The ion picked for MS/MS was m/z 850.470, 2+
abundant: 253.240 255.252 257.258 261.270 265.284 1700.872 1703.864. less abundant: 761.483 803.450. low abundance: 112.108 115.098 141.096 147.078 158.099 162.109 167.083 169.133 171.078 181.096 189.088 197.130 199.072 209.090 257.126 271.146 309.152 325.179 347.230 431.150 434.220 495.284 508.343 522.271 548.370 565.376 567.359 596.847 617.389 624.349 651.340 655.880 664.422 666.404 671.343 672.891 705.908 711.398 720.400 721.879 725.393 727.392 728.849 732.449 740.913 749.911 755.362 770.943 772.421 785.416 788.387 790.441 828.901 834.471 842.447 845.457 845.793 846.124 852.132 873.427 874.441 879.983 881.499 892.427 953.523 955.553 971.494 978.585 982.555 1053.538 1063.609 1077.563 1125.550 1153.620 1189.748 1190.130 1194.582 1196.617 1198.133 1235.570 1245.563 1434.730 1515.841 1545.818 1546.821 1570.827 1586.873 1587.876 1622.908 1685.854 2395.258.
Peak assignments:
| m/z | ion |
|---|---|
| 761.483 | y5 |
| 1587.876 | y13 isotope |
| 167.083 | b2-H2O |
| 785.416 | y13-NH3++ |
| 664.422 | y4 |
| 1586.873 | y13 |
| 1063.609 | y8 |
| 1515.841 | y12 |
| 508.343 | y2 |
| 749.911 | y12-NH3++ |
Best candidate: [+42.0106]-AAPVQQSSQPVGGK[+304.2071] 0.90
Modifications: acetylation on the N-terminus and a TMTpro tag on K14
Formula: C67[13C]7H123N19[15N]2O24
Cleavages seen: 6 of 13
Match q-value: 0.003
Precursor neutral mass: 1698.925 Da

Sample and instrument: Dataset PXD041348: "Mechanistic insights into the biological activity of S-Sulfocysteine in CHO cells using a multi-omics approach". Taxon: Cricetulus griseus. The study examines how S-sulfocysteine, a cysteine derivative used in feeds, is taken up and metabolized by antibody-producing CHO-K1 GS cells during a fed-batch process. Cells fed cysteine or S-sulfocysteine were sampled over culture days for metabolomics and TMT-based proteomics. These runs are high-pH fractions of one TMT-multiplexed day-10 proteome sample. Conditions of this sample: run type: fraction series; strain: CHO-K1 GS; material: cells; extract: tryptic peptides, high pH reversed-phase fraction; fraction: fraction 2. Digestion protease: trypsin. Measurements were performed with timsTOF Pro as the instrument.